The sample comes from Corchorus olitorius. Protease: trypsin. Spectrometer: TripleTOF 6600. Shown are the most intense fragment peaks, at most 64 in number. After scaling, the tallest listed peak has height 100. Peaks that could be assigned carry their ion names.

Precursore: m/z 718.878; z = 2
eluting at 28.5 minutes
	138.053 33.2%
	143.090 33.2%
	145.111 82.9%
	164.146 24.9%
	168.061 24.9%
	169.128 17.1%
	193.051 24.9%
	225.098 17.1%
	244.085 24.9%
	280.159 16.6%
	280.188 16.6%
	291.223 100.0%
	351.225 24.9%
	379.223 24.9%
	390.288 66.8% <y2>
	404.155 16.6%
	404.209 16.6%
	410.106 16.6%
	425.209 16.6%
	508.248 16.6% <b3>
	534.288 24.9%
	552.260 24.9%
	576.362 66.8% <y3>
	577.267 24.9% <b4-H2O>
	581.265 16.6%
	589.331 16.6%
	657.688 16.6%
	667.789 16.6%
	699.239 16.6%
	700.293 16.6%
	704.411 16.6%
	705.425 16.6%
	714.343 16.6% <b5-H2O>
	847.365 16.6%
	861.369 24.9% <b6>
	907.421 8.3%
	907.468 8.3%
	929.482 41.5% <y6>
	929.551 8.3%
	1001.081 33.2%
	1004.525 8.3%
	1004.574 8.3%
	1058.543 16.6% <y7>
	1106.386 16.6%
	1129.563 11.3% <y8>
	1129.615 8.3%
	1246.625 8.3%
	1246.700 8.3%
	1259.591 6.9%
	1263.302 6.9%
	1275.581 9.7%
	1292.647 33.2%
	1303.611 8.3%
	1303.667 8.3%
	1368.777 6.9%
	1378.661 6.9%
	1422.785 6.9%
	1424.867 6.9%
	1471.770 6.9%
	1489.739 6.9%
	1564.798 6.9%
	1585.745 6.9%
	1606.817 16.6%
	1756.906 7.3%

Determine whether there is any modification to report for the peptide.
Yes, the following: an iTRAQ 4-plex tag on the N-terminus and an iTRAQ 4-plex tag on K9.

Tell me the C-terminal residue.
K, that is, lysine.

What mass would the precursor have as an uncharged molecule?
Taking the proton mass 1.00728 off the m/z and then multiplying by 2 gives 1435.741 Da.

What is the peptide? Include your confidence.
[iTRAQ4plex]-YAESHEWVK[iTRAQ4plex], confident